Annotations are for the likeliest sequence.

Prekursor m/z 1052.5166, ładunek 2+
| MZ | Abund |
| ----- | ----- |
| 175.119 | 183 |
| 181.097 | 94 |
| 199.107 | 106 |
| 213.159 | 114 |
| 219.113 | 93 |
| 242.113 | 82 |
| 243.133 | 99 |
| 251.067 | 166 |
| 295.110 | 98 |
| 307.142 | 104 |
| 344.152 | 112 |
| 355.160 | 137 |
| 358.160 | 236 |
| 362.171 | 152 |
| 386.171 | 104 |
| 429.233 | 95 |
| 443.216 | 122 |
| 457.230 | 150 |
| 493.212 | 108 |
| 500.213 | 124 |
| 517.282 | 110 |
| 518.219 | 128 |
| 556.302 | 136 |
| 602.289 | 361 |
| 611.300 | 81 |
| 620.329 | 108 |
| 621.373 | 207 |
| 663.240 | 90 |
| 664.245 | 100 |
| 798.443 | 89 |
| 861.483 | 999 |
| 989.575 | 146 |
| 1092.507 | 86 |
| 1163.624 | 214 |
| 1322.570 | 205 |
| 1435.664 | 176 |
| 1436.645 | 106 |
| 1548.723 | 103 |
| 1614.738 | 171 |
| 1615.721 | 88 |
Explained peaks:
620.329	y6
1092.507	y11
1322.570	y13
1435.664	y14
1548.723	y15
243.133	b2
358.160	b3
457.230	b4
556.302	b5
429.233	a4
443.216	internal EDVV
Likeliest peptide: IEDVVIIN(deam)DDGNSVTGEVSK - 0.80 or IEDVVIINDDGN(deam)SVTGEVSK - 0.05 or something else - 0.15
Neutral mass: 2103.019 Da

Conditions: Recorded for this sample: organism: Heteractis magnifica; material: tentacle tissue. The proteins were cleaved with trypsin. The instrument in this experiment was Q Exactive; ions were fragmented by HCD.